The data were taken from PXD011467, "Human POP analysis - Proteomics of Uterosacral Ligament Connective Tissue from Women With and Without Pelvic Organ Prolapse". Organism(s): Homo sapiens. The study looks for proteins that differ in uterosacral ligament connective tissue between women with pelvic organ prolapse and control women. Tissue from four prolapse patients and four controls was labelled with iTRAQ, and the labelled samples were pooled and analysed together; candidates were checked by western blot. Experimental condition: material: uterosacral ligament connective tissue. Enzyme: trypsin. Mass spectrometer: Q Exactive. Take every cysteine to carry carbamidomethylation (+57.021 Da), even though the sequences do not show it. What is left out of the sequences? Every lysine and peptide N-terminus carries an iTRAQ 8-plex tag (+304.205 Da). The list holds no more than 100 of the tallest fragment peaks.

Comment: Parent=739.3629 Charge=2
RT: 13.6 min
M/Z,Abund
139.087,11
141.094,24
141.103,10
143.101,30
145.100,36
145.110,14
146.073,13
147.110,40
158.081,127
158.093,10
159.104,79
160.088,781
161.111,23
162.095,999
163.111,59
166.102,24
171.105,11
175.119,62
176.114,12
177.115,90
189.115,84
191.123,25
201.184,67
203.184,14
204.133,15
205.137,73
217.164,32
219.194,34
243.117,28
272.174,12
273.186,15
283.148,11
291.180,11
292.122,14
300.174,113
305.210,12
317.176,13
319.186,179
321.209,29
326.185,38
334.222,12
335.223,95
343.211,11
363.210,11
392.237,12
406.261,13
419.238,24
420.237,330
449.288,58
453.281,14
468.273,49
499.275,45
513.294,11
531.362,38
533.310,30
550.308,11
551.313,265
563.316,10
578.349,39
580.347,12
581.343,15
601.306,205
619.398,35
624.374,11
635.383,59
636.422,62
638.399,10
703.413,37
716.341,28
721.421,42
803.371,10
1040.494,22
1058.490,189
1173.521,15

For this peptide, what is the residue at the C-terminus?
Residue: arginine (R).

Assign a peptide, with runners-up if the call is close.
DPSASN(+0.98)GGGSPAR, almost certain

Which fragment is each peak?
158.09: y1-NH3 | 175.12: y1 | 326.19: y3-NH3 | 343.21: y3 | 420.24: b1 | 499.28: b2-H2O | 601.31: y7 | 716.34: y8 | 803.37: y9 | 1040.49: y12-H2O | 1058.49: y12

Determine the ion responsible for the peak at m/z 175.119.
The signal at m/z 175.119 corresponds to y1, namely the last residue (R), charge 1+.